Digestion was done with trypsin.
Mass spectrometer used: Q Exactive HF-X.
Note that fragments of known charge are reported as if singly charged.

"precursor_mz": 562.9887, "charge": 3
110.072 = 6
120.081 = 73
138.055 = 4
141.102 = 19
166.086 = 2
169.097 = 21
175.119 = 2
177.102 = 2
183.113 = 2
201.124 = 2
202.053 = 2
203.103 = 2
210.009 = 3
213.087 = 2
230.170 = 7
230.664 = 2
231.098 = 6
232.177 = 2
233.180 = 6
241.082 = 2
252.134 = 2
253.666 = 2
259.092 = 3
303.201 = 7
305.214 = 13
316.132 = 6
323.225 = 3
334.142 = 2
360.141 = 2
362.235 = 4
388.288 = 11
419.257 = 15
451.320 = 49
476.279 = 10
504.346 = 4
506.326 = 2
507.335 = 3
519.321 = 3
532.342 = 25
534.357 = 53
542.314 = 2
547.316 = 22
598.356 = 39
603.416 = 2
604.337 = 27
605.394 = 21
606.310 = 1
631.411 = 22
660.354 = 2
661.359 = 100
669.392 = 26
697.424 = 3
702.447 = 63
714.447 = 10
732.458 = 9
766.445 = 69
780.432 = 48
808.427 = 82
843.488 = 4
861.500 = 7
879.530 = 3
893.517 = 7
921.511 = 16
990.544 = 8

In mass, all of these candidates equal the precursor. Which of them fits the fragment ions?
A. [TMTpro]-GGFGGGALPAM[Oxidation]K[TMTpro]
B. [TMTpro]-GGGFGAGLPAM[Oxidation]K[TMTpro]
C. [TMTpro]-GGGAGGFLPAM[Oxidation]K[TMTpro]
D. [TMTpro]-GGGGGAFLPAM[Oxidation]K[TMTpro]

Answer C: [TMTpro]-GGGAGGFLPAM[Oxidation]K[TMTpro]. Count of matched b and y ions: 9 for A, 10 for B, 14 for C and 11 for D.

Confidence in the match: 0.99
Fragment matches: 451.320 y1 +K[TMTpro], 598.356 y2 +M[Oxidation], 669.392 y3 +A, 766.445 y4 +P, 879.530 y5 +L, 542.314 y7²⁺ +GF, 362.235 b1 +[TMTpro]-G, 419.257 b2 +G, 476.279 b3 +G, 547.316 b4 +A, 604.337 b5 +G, 661.359 b6 +G, 808.427 b7 +F, 921.511 b8 +L, 534.357 y2-CH4SO, 605.394 y3-CH4SO, 702.447 y4-CH4SO, 519.321 a4, 780.432 a7, 893.517 a8, 141.102 int PA-CO, 169.097 int PA, 316.132 int PAM[Oxidation], 120.081 immonium F, 305.214 whole tag